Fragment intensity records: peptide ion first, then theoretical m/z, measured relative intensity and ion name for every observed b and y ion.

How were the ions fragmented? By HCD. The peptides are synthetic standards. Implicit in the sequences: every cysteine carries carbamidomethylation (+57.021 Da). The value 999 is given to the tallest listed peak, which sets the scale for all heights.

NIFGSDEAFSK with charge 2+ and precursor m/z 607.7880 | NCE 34
Mz=147.11 | y=90 | label=y(1)
Mz=228.13 | y=460 | label=b(2)
Mz=234.14 | y=220 | label=y(2)
Mz=375.20 | y=110 | label=b(3)
Mz=381.21 | y=360 | label=y(3)
Mz=452.25 | y=270 | label=y(4)
Mz=494.22 | y=20 | label=y(9)²⁺
Mz=581.29 | y=190 | label=y(5)
Mz=696.32 | y=80 | label=y(6)
Mz=783.35 | y=130 | label=y(7)
Mz=840.37 | y=529 | label=y(8)
Mz=987.44 | y=999 | label=y(9)

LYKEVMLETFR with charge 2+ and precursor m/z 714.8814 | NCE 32
Mz=175.12 | y=110 | label=y(1)
Mz=277.15 | y=50 | label=b(2)
Mz=322.19 | y=20 | label=y(2)
Mz=405.25 | y=50 | label=b(3)
Mz=423.24 | y=120 | label=y(3)
Mz=534.29 | y=230 | label=b(4)
Mz=552.28 | y=120 | label=y(4)
Mz=576.81 | y=450 | label=y(9)²⁺
Mz=633.36 | y=60 | label=b(5)
Mz=658.34 | y=110 | label=y(10)²⁺
Mz=665.36 | y=280 | label=y(5)
Mz=764.40 | y=30 | label=b(6)
Mz=796.40 | y=599 | label=y(6)
Mz=877.49 | y=20 | label=b(7)
Mz=895.47 | y=799 | label=y(7)
Mz=1024.51 | y=999 | label=y(8)
Mz=1152.61 | y=420 | label=y(9)
Mz=1315.67 | y=40 | label=y(10)

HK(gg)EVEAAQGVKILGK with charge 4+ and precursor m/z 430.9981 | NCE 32
Mz=147.11 | y=370 | label=y(1)
Mz=204.13 | y=669 | label=y(2)
Mz=255.13 | y=70 | label=b(3)²⁺
Mz=279.70 | y=50 | label=y(5)²⁺
Mz=317.22 | y=559 | label=y(3)
Mz=357.75 | y=240 | label=y(7)²⁺
Mz=380.20 | y=90 | label=b(2)
Mz=421.78 | y=220 | label=y(8)²⁺
Mz=430.30 | y=330 | label=y(4)
Mz=431.23 | y=140 | label=b(11)³⁺
Mz=457.30 | y=689 | label=y(9)²⁺
Mz=492.81 | y=809 | label=y(10)²⁺
Mz=509.25 | y=90 | label=b(3)
Mz=557.33 | y=340 | label=y(11)²⁺
Mz=558.40 | y=410 | label=y(5)
Mz=608.32 | y=150 | label=b(4)
Mz=646.34 | y=90 | label=b(11)²⁺
Mz=657.47 | y=140 | label=y(6)
Mz=714.49 | y=999 | label=y(7)
Mz=737.36 | y=70 | label=b(5)
Mz=842.55 | y=150 | label=y(8)
Mz=913.58 | y=120 | label=y(9)

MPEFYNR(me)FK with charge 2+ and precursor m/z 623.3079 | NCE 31
Mz=147.11 | y=50 | label=y(1)
Mz=229.10 | y=70 | label=b(2)
Mz=294.18 | y=30 | label=y(2)
Mz=358.14 | y=180 | label=b(3)
Mz=444.74 | y=70 | label=y(6)²⁺
Mz=464.30 | y=10 | label=y(3)
Mz=505.21 | y=10 | label=b(4)
Mz=509.26 | y=100 | label=y(7)²⁺
Mz=557.79 | y=999 | label=y(8)²⁺
Mz=578.34 | y=120 | label=y(4)
Mz=741.40 | y=290 | label=y(5)
Mz=888.47 | y=470 | label=y(6)
Mz=1017.52 | y=400 | label=y(7)
Mz=1099.50 | y=10 | label=b(8)
Mz=1114.57 | y=260 | label=y(8)

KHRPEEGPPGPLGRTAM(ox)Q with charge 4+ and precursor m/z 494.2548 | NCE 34
Mz=147.08 | y=200 | label=y(1)
Mz=294.11 | y=30 | label=y(2)
Mz=311.16 | y=20 | label=b(8)³⁺
Mz=417.71 | y=280 | label=b(7)²⁺
Mz=422.26 | y=20 | label=b(3)
Mz=445.23 | y=60 | label=y(8)²⁺
Mz=466.24 | y=340 | label=b(8)²⁺
Mz=503.61 | y=20 | label=b(14)³⁺
Mz=514.77 | y=50 | label=b(9)²⁺
Mz=537.29 | y=20 | label=b(15)³⁺
Mz=543.28 | y=999 | label=b(10)²⁺
Mz=560.97 | y=80 | label=b(16)³⁺
Mz=591.80 | y=10 | label=b(11)²⁺
Mz=609.98 | y=40 | label=b(17)³⁺
Mz=622.30 | y=10 | label=y(5)
Mz=648.36 | y=10 | label=b(5)
Mz=679.32 | y=210 | label=y(6)
Mz=777.40 | y=30 | label=b(6)
Mz=792.40 | y=100 | label=y(7)
Mz=834.42 | y=70 | label=b(7)
Mz=840.95 | y=20 | label=b(16)²⁺
Mz=889.46 | y=20 | label=y(8)
Mz=931.47 | y=10 | label=b(8)
Mz=946.48 | y=20 | label=y(9)

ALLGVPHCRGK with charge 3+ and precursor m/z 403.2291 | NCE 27
Mz=185.13 | y=170 | label=b(2)
Mz=329.17 | y=70 | label=y(5)²⁺
Mz=377.69 | y=999 | label=y(6)²⁺
Mz=427.23 | y=50 | label=y(7)²⁺
Mz=455.74 | y=340 | label=y(8)²⁺
Mz=512.28 | y=919 | label=y(9)²⁺
Mz=520.27 | y=60 | label=y(4)
Mz=568.82 | y=60 | label=y(10)²⁺
Mz=657.32 | y=50 | label=y(5)
Mz=754.38 | y=340 | label=y(6)
Mz=910.47 | y=20 | label=y(8)

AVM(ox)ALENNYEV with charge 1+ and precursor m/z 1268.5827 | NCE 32
Mz=171.11 | y=40 | label=b(2)
Mz=318.15 | y=839 | label=b(3)
Mz=389.19 | y=999 | label=b(4)
Mz=410.19 | y=30 | label=y(3)
Mz=502.27 | y=370 | label=b(5)
Mz=631.31 | y=210 | label=b(6)
Mz=745.35 | y=50 | label=b(7)
Mz=859.40 | y=90 | label=b(8)
Mz=1022.46 | y=120 | label=b(9)

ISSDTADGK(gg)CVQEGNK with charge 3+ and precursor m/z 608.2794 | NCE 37
Mz=147.11 | y=220 | label=y(1)
Mz=201.12 | y=390 | label=b(2)
Mz=261.16 | y=210 | label=y(2)
Mz=318.18 | y=699 | label=y(3)
Mz=403.18 | y=30 | label=b(4)
Mz=447.22 | y=599 | label=y(4)
Mz=538.76 | y=80 | label=y(8)²⁺
Mz=567.27 | y=90 | label=y(9)²⁺
Mz=575.28 | y=529 | label=y(5)
Mz=624.78 | y=90 | label=b(11)²⁺
Mz=660.30 | y=70 | label=y(11)²⁺
Mz=674.35 | y=460 | label=y(6)
Mz=710.83 | y=60 | label=y(12)²⁺
Mz=768.34 | y=40 | label=y(13)²⁺
Mz=811.86 | y=40 | label=y(14)²⁺
Mz=834.38 | y=999 | label=y(7)
Mz=855.37 | y=60 | label=y(15)²⁺
Mz=1076.52 | y=180 | label=y(8)
Mz=1133.54 | y=470 | label=y(9)
Mz=1248.56 | y=380 | label=y(10)
Mz=1319.60 | y=160 | label=y(11)
Mz=1420.65 | y=50 | label=y(12)

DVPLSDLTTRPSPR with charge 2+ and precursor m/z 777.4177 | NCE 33
Mz=175.12 | y=37 | label=y(1)
Mz=215.10 | y=37 | label=b(2)
Mz=272.17 | y=37 | label=y(2)
Mz=312.16 | y=37 | label=b(3)
Mz=407.73 | y=12 | label=y(7)²⁺
Mz=456.26 | y=146 | label=y(4)
Mz=464.27 | y=463 | label=y(8)²⁺
Mz=521.79 | y=24 | label=y(9)²⁺
Mz=565.30 | y=24 | label=y(10)²⁺
Mz=670.37 | y=658 | label=y(12)²⁺
Mz=719.90 | y=999 | label=y(13)²⁺
Mz=814.45 | y=12 | label=y(7)
Mz=927.54 | y=12 | label=y(8)
Mz=1098.58 | y=37 | label=b(10)
Mz=1129.60 | y=24 | label=y(10)
Mz=1242.68 | y=12 | label=y(11)
Mz=1282.66 | y=24 | label=b(12)
Mz=1339.73 | y=24 | label=y(12)

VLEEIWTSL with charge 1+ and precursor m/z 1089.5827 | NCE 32
Mz=132.10 | y=10 | label=y(1)
Mz=213.16 | y=340 | label=b(2)
Mz=219.13 | y=50 | label=y(2)
Mz=320.18 | y=40 | label=y(3)
Mz=342.20 | y=380 | label=b(3)
Mz=471.24 | y=999 | label=b(4)
Mz=506.26 | y=80 | label=y(4)
Mz=584.33 | y=250 | label=b(5)
Mz=770.41 | y=170 | label=b(6)
Mz=871.46 | y=120 | label=b(7)

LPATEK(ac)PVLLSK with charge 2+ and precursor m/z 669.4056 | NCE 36
Mz=147.11 | y=210 | label=y(1)
Mz=211.14 | y=370 | label=b(2)
Mz=234.14 | y=649 | label=y(2)
Mz=282.18 | y=130 | label=b(3)
Mz=341.69 | y=30 | label=b(6)²⁺
Mz=347.23 | y=330 | label=y(3)
Mz=390.22 | y=10 | label=b(7)²⁺
Mz=413.77 | y=40 | label=y(7)²⁺
Mz=439.75 | y=30 | label=b(8)²⁺
Mz=460.31 | y=300 | label=y(4)
Mz=512.27 | y=50 | label=b(5)
Mz=528.82 | y=50 | label=y(9)²⁺
Mz=559.38 | y=30 | label=y(5)
Mz=612.86 | y=350 | label=y(11)²⁺
Mz=656.43 | y=999 | label=y(6)
Mz=682.38 | y=220 | label=b(6)
Mz=779.43 | y=10 | label=b(7)
Mz=826.54 | y=350 | label=y(7)
Mz=878.50 | y=260 | label=b(8)
Mz=955.58 | y=200 | label=y(8)
Mz=991.58 | y=100 | label=b(9)
Mz=1056.63 | y=410 | label=y(9)
Mz=1127.67 | y=380 | label=y(10)
Mz=1224.72 | y=60 | label=y(11)